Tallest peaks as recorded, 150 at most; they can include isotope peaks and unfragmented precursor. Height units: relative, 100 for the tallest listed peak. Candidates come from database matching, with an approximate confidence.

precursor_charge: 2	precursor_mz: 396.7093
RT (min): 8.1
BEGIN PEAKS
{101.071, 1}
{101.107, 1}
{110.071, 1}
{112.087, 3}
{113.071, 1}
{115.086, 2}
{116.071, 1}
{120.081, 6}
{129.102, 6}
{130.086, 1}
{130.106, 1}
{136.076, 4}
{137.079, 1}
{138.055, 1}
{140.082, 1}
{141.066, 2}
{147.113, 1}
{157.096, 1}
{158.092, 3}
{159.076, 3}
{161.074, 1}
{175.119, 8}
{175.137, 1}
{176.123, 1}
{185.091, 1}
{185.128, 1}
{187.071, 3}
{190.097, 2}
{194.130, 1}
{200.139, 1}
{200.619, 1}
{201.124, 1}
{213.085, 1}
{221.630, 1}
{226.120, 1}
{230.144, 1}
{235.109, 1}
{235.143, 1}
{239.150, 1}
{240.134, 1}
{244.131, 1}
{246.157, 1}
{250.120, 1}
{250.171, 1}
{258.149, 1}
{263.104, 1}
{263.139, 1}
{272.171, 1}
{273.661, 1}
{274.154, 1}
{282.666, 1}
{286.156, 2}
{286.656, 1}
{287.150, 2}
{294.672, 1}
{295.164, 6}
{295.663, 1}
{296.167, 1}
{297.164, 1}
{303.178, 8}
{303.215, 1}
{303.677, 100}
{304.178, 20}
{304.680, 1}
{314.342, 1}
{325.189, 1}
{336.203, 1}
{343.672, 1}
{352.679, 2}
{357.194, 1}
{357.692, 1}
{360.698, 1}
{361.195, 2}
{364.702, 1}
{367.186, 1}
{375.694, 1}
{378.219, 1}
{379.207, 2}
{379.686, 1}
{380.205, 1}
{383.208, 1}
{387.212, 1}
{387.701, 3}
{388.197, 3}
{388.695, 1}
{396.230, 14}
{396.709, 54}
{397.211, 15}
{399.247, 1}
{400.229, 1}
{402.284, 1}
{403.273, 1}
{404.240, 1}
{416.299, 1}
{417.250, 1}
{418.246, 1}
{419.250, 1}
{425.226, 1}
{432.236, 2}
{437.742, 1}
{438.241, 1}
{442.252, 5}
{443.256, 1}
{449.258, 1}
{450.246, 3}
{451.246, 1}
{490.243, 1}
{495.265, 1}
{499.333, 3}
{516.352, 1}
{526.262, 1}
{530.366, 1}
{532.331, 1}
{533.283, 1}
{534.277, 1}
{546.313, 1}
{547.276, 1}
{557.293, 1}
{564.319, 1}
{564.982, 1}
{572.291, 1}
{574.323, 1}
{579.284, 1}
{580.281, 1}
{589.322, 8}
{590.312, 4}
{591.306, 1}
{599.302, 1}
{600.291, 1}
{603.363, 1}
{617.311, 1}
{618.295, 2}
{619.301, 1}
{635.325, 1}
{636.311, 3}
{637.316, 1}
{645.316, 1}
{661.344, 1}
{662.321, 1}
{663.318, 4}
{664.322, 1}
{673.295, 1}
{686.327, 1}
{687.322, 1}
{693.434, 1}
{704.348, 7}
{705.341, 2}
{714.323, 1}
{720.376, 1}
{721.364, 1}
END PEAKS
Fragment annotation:
| m/z | ion |
|---|---|
| 112.087 | immonium R-NH3 |
| 120.081 | immonium F |
| 158.092 | y1-NH3 |
| 159.076 | a2 |
| 175.119 | y1 |
| 176.123 | y1 M+1 |
| 187.071 | b2 |
| 221.630 | y4-NH3^2+ |
| 230.144 | y4^2+ |
| 235.109 | int DF-CO |
| 246.157 | y2 |
| 263.104 | int DF |
| 295.164 | y5-NH3^2+ |
| 295.663 | y5-NH3^2+ M+1 |
| 296.167 | y5-NH3^2+ M+2 |
| 303.178 | y3 |
| 303.677 | y5^2+ |
| 304.178 | int FR |
| 352.679 | y6-NH3^2+ |
| 361.195 | y6^2+ |
| 387.701 | prec-H2O^2+ |
| 388.197 | prec-NH3^2+ |
| 388.695 | prec-NH3^2+ M+1 |
| 396.709 | prec^2+ |
| 397.211 | prec^2+ M+1 |
| 432.236 | int FRGA |
| 442.252 | y4-NH3 |
| 443.256 | y4-NH3 M+1 |
| 490.243 | b4 |
| 589.322 | y5-NH3 |
| 600.291 | b6-H2O |
| 618.295 | b6 |
| 619.301 | b6 M+1 |
| 704.348 | y6-NH3 |
Rank 1: ADFRGAR
Match confidence: very strong
Explained intensity: 69% | Bonds covered: 6 of 6 | Observed mass: 791.404 Da

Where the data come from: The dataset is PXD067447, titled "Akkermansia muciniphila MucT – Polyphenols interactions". In terms of species, the sample is from Akkermansia muciniphila ATCC BAA-835. Enzyme: trypsin. Fragmentation by HCD; spectra measured on Orbitrap Exploris 480.